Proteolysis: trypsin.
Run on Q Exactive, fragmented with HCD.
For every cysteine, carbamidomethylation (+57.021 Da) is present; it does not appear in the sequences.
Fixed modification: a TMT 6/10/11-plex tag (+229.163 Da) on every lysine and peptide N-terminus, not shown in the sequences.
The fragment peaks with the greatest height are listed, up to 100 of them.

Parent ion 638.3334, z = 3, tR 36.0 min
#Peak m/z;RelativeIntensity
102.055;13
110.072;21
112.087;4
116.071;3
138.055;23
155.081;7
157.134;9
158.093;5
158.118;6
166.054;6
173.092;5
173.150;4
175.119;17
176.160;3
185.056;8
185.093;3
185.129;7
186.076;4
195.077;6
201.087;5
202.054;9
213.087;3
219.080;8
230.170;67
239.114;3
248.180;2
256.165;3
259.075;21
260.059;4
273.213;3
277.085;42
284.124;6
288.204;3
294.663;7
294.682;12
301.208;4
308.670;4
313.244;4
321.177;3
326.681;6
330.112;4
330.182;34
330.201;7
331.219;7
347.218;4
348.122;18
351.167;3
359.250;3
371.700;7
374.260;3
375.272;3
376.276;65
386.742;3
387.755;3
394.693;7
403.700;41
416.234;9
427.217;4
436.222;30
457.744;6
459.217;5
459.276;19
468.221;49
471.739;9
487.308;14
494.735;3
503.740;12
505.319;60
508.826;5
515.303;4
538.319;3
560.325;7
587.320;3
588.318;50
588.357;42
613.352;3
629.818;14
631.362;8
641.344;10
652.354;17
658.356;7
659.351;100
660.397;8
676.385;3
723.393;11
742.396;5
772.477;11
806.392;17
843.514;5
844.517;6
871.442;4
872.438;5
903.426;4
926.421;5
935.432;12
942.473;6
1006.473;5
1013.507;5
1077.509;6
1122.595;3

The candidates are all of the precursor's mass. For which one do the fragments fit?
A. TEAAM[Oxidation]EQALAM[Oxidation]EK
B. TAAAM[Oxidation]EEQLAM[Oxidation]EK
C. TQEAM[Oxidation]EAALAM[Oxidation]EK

TQEAM[Oxidation]EAALAM[Oxidation]EK, labeled C. For the b and y ions, the match counts are 8 for A, 7 for B and 13 for C.

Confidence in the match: firm
Annotated peaks: b4 = 659.351, tag ion = 230.170, y1 = 376.276, y2 = 505.319, b3 = 588.318, y3-CH4SO = 588.357, b2 = 459.276, int EAM[Oxidation] = 348.122, b5 = 806.392, y3 = 652.354, y2-H2O = 487.308, imm E = 102.055, b6 = 935.432, y3-CH4SO++ = 294.682, y4 = 723.393, y5-CH4SO = 772.477, b4-H2O = 641.344, a4 = 631.362, a3 = 560.325, b1 = 331.219, y3++ = 326.681, b8 = 1077.509, b7-CH4SO = 942.473, y6-CH4SO M+1 = 844.517, y6-CH4SO = 843.514, b5-CH4SO = 742.396, b7 = 1006.473, b8-CH4SO = 1013.507, b6-CH4SO = 871.442, int EAM[Oxidation]-H2O = 330.112, int AAL = 256.165, y1-NH3 = 359.250